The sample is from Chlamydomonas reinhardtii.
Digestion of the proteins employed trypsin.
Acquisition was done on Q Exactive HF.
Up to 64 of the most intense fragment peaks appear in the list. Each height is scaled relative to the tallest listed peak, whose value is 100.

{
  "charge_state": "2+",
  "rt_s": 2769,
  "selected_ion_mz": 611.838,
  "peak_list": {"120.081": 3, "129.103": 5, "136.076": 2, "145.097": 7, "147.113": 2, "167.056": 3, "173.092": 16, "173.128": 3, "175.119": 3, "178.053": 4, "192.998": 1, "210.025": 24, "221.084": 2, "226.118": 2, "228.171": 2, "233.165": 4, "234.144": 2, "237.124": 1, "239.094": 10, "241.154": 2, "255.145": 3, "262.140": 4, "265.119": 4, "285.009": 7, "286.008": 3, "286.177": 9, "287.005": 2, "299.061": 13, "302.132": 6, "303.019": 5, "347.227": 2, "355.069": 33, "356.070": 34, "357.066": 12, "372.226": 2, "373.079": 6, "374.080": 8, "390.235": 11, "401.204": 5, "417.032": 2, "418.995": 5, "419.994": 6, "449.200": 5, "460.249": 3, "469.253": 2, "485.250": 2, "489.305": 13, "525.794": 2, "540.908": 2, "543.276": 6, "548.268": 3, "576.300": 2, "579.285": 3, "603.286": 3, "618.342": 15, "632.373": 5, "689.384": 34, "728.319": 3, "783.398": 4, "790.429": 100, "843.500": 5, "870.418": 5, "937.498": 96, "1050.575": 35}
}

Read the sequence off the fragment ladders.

The precursor, m/z 611.838 with charge state 2+, has neutral mass 1221.661 Da.

For the y series, read from the C-terminus and start from water plus a proton (19.018):
y1 147.113: +128.095 = K
y2 262.140: +115.027 = D
y3 390.235: +128.095 = K
y4 489.305: +99.070 = V
y5 618.342: +129.037 = E
y6 689.384: +71.042 = A
y7 790.429: +101.045 = T
y8 937.498: +147.069 = F
y9 1050.575: +113.077 = L/I
From the end of the y ladder to the whole peptide (MH+): 172.09 = a gap (could be A + T, in either order)

Reading from the N-terminal end, the b series starts at a proton (1.007):
b2 173.092: +172.085 = a gap (could be A + T, in either order)
b3 286.177: +113.085 = L/I

Together the steps give <172.085>LFTAEVKDK, with each open stretch written as its mass. I and L are not distinguished.

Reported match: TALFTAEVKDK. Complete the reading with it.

Gap 172.085 -> TA (172.085)
The whole peptide comes to 1221.661 Da, against 1221.661 measured.

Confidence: very high
Identified fragments: {"y1": 147.113, "y2": 262.140, "y3": 390.235, "y4": 489.305, "y5": 618.342, "y6": 689.384, "y7": 790.429, "y8": 937.498, "y8++": 469.253, "y9": 1050.575, "y9++": 525.794, "b2": 173.092, "b3": 286.177, "y1-H2O": 129.103, "y3-H2O": 372.226, "y8-H2O++": 460.249, "a2": 145.097, "int VK": 228.171, "int TAE": 302.132, "int TAEV": 401.204, "int FTAE": 449.200, "imm. F": 120.081}